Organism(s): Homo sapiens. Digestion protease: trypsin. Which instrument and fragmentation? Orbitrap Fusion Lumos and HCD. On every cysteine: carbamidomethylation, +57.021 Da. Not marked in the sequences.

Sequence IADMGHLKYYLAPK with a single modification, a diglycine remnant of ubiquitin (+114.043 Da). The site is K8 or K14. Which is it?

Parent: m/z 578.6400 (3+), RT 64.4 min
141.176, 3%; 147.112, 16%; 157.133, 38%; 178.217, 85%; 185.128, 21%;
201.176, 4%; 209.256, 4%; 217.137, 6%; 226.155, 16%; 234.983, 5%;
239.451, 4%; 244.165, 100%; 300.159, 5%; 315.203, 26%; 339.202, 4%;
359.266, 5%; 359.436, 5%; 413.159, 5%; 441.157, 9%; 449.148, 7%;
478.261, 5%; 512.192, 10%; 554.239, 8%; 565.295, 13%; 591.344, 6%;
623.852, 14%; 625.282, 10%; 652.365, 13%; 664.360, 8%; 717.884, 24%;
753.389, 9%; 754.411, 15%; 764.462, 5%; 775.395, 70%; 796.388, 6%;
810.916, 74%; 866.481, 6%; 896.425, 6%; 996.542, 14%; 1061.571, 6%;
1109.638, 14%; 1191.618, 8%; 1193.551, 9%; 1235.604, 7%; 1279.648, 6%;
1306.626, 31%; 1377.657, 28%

IADMGHLK(+114.04)YYLAPK, with K8 as the site. Looking at y2+ at 244.165, y3+ at 315.203 and b10+ at 1306.626, the match is with K8, not with K14.

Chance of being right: 99%
Matched peaks: y1+ (147.112), y2+ (244.165), y3+ (315.203), y5+ (591.344), y6+ (754.411), y7+ (996.542), y8+ (1109.638), y9++ (623.852), y10++ (652.365), y11++ (717.884), y12++ (775.395), y13++ (810.916), b2+ (185.128), b3+ (300.159), b6+ (625.282), b10+ (1306.626), y2-H2O+ (226.155), a2+ (157.133), internal DMGH (441.157)